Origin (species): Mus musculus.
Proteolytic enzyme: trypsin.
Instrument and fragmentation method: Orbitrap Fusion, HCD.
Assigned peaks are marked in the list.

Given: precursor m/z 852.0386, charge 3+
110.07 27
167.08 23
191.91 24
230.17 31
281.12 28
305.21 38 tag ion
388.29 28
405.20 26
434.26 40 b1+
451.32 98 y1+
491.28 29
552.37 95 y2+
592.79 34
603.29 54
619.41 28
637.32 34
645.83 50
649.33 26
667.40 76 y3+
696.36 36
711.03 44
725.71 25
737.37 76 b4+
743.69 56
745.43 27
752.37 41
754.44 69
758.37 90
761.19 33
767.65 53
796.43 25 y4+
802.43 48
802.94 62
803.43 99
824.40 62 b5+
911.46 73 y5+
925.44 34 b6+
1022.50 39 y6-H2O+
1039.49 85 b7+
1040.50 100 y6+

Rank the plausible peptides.
[TMTpro]-ESSESTNT[Phospho]T[Phospho]IEDEDTK[TMTpro]
Confidence: high
Could also be: -

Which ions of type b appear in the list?
b1, b4, b5, b6 and b7.

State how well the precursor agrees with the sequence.
The computed m/z is 852.0375; the error is therefore +1.3 ppm.

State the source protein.
Calcium/calmodulin-dependent protein kinase type II subunit alpha (Camk2a, P11798), residues 329 to 344.

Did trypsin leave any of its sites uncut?
Missed cleavages: none.